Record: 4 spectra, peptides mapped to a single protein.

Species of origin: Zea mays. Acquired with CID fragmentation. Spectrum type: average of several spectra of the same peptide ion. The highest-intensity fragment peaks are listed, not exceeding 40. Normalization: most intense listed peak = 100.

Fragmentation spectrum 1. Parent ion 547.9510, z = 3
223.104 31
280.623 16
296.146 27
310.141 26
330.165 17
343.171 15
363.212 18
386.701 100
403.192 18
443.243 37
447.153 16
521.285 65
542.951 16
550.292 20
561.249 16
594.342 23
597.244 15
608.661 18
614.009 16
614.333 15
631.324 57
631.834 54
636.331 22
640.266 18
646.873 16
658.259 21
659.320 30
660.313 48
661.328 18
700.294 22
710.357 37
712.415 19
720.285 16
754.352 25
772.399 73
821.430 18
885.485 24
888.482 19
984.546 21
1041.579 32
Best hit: HLDHGVLLVGYGASGF
Confidence in the match: confident, 99%
Matched peaks: 223.104 is y2 | 280.623 is b5^2 | 310.141 is y3 | 330.165 is b6^2 | 386.701 is b7^2 | 443.243 is b8^2 | 521.285 is b10^2 | 631.324 is b12^2 | 631.834 is b12^2 13C | 640.266 is y7-H2O | 658.259 is y7 | 659.320 is b6 | 710.357 is b14^2 | 772.399 is b7 | 885.485 is b8 | 984.546 is b9 | 1041.579 is b10

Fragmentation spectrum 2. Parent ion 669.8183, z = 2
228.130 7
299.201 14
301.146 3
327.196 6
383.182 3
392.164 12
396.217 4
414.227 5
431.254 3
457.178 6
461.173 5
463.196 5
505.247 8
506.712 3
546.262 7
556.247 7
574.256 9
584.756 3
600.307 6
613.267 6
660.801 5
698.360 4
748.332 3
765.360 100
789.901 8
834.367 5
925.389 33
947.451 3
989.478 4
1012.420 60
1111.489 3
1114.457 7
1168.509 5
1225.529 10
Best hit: IGGVSC(+57.02)PYIC(+57.02)GR
Confidence in the match: confident, 99%
Matched peaks: 228.130 is b3 | 299.201 is a4 | 301.146 is GGVS internal | 327.196 is b4 | 383.182 is y6^2 | 392.164 is y3 | 396.217 is b5-H2O | 414.227 is b5 | 463.196 is y7^2 | 505.247 is y4 | 506.712 is y8^2 | 546.262 is a6 | 556.247 is y9^2 | 574.256 is b6 | 584.756 is y10^2 | 613.267 is y11^2 | 660.801 is prec-H2O^2 | 748.332 is y6-NH3 | 765.360 is y6 | 834.367 is b8 | 925.389 is y7 | 947.451 is b9 | 1012.420 is y8 | 1111.489 is y9 | 1168.509 is y10 | 1225.529 is y11

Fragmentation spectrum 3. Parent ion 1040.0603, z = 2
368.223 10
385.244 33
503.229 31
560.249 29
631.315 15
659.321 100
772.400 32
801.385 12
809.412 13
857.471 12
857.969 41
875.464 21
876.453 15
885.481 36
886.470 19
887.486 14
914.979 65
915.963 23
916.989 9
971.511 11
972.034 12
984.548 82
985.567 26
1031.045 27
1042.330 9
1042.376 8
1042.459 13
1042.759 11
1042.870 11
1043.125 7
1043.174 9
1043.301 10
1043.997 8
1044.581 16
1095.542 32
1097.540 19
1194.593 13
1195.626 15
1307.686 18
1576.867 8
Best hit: HLDHGVLLVGYGASGFAPIR
Confidence in the match: confident, 99%
Matched peaks: 368.223 is y3-NH3 | 385.244 is y3 | 503.229 is b4 | 560.249 is b5 | 631.315 is b12^2 | 659.321 is b6 | 772.400 is b7 | 857.471 is y17^2 | 875.464 is y9 | 876.453 is y9 13C | 885.481 is b8 | 886.470 is b8 13C | 887.486 is b8 13C2 | 914.979 is y18^2 | 971.511 is y19^2 | 984.548 is b9 | 985.567 is b9 13C | 1031.045 is prec-H2O^2 | 1095.542 is y11 | 1194.593 is y12 | 1307.686 is y13 | 1576.867 is y16

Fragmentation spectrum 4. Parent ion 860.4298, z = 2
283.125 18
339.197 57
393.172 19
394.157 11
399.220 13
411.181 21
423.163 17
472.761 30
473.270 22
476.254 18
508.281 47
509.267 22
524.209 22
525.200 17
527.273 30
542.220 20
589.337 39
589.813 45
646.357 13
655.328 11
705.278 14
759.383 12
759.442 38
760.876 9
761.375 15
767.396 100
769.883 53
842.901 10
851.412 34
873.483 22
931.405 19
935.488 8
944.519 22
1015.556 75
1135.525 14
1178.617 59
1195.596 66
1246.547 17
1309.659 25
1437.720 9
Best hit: HGPLAIGINAAYMQTY
Confidence in the match: confident, 99%
Matched peaks: 283.125 is y2 | 339.197 is GPLA internal | 393.172 is y3-H2O | 394.157 is y3-NH3 | 411.181 is y3 | 423.163 is YMQ internal | 472.761 is b10^2 | 473.270 is b10^2 13C | 476.254 is b5 | 508.281 is b11^2 | 524.209 is y4-H2O | 525.200 is y4-NH3 | 542.220 is y4 | 589.337 is b6 | 589.813 is b12^2 | 646.357 is b7 | 655.328 is b13^2 | 705.278 is y5 | 759.442 is b8 | 760.876 is b15-H2O^2 | 761.375 is b15-NH3^2 | 769.883 is b15^2 | 851.412 is prec-H2O^2 | 873.483 is b9 | 944.519 is b10 | 1015.556 is b11 | 1178.617 is b12 | 1309.659 is b13 | 1437.720 is b14

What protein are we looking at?
Cysteine proteinase 1 (CCP1, Q10716).

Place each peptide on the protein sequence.
HGPLAIGINAAYMQTY (272-287), IGGVSCPYICGR (288-299), HLDHGVLLVGYGASGF (300-315), HLDHGVLLVGYGASGFAPIR (300-319).

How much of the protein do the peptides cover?
48 of its 371 residues (13%).